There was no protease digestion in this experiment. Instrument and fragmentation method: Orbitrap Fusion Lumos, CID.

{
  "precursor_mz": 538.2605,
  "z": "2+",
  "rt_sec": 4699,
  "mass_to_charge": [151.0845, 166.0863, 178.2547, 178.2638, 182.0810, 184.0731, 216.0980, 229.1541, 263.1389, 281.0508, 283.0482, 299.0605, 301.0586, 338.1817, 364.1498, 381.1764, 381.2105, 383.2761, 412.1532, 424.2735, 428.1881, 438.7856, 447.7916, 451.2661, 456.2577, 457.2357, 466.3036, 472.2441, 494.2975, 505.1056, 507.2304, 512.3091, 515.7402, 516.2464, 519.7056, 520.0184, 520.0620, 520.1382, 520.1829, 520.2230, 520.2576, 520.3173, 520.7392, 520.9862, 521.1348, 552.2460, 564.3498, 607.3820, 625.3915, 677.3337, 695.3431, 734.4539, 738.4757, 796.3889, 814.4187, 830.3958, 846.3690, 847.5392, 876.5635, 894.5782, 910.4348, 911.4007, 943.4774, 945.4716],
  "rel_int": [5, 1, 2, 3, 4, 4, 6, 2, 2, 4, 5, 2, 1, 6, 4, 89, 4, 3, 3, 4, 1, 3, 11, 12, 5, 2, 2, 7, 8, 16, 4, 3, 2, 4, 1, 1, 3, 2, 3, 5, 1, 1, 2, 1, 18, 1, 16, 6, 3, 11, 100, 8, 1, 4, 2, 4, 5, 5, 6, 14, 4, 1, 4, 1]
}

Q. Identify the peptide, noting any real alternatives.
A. M(ox)YTLGITNF (prob. 95%)

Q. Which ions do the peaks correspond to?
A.
166.0863: y1
216.0980: int(TN)
364.1498: y3-NH3
381.1764: y3
412.1532: b3
507.2304: b4-H2O
677.3337: b6-H2O
695.3431: b6
796.3889: b7
910.4348: b8
Probably mixed in: EVLGLILRY, charge 2, m/z 538.33; its peaks: y1 182.0810, y2 338.1817, y3 451.2661, b5 512.3091, y4 564.3498, b6 625.3915, y6 734.4539, b7 738.4757, y7 847.5392, b8 894.5782